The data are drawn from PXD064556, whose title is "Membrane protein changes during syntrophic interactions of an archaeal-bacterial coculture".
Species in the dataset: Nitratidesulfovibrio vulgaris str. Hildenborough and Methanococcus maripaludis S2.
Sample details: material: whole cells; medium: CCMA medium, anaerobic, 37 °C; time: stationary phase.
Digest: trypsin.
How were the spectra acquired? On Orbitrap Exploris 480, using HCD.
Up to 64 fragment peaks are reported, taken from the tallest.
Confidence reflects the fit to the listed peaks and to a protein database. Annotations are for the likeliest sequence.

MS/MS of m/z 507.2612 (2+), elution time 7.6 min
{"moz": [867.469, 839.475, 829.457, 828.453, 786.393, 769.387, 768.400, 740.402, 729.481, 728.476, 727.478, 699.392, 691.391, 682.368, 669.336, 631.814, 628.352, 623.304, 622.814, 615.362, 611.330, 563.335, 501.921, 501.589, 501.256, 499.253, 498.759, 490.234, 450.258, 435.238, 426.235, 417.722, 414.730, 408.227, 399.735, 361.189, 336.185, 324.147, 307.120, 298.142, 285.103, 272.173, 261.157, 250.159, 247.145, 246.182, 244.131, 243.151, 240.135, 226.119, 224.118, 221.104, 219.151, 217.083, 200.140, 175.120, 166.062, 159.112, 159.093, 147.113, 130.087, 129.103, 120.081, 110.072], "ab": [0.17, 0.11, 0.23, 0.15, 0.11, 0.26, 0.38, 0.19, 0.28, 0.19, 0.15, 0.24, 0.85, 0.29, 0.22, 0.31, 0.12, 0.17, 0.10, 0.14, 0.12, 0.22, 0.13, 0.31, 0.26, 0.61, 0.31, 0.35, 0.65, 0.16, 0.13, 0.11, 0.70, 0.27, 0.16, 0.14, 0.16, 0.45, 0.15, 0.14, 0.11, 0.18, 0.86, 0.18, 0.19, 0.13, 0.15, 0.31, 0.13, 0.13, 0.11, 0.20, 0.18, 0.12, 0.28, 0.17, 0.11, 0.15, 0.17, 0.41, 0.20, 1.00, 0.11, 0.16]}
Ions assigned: y1 = 175.120, a2 = 200.140, y4++ = 243.151, y2 = 272.173, y6++ = 336.185, y7 = 786.393
Peptide call: NIDADGRPR - moderate
Precursor neutral mass: 1012.508 Da